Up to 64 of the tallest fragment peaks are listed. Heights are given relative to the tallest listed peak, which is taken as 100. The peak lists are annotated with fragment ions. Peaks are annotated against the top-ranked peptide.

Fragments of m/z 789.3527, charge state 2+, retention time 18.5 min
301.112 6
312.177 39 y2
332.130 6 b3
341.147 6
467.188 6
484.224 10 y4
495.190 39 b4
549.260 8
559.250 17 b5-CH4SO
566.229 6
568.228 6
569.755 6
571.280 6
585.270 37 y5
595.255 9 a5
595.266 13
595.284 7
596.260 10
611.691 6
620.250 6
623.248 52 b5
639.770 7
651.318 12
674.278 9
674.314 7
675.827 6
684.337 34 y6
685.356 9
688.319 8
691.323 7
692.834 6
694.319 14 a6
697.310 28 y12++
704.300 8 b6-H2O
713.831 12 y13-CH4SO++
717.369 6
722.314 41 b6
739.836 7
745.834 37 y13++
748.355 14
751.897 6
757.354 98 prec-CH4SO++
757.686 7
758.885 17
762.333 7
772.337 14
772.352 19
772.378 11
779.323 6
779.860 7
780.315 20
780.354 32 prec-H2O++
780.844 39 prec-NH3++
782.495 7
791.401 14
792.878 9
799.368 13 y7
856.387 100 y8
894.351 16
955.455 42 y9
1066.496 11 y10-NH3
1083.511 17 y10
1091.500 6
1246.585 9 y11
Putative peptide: SPM(+15.99)YQVGDVTGDHR, very high
Molecular formula: C65H100N20O24S; Calculated monoisotopic mass: 1576.6940 Da; Precursor mass error: -2.0 ppm; Share of listed intensity explained: 68%; Cleavages seen: 11 of 13; Precursor neutral mass: 1576.691 Da; Residues the ladder does not order: G11-D12, H13-R14

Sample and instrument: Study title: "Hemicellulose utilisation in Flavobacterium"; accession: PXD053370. Derived from Flavobacterium sp. F52. Sample conditions: material: whole cells; medium: minimal A medium with glucose. Digestion of the proteins employed trypsin. Spectra were acquired on Orbitrap Fusion.